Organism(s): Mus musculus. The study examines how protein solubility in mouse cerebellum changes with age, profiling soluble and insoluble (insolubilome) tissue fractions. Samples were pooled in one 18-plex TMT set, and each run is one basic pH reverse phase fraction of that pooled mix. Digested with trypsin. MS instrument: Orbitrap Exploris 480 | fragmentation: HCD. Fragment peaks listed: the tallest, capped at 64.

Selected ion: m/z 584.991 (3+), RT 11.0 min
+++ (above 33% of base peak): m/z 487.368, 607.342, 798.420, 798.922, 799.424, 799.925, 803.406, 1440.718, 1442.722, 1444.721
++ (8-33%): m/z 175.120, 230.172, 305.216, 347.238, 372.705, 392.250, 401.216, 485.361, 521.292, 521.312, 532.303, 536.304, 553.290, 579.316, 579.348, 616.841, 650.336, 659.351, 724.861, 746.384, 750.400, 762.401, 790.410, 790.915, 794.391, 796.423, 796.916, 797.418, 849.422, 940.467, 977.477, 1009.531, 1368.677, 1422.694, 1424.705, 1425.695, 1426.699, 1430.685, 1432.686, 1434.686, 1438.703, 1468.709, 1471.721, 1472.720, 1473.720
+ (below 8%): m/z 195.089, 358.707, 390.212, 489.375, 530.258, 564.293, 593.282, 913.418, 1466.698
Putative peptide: [+304.2071]-SEEGSHK[+304.2071]TNR - fairly high
Mods: a TMTpro tag on the N-terminus and a TMTpro tag on K7
Chemical formula: C60[13C]14H123N19[15N]4O25
Monoisotopic mass: 1751.9412 Da
Matched intensity: 10%
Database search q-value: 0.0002
Measured neutral mass: 1751.951 Da
Peaks accounted for: 175.120 y1; 305.216 intact tag; 390.212 y3; 392.250 b1; 521.292 b2; 579.316 p-NH3(3+); 616.841 y8(2+); 650.336 b3; 794.391 b5
Looks chimeric with: [+304.2071]-SM[+15.9949]SSTHGSPSVNSR, 3+, precursor 585.29. Ions: 659.351 y6; 746.384 y7; 803.406 y8; 940.467 y9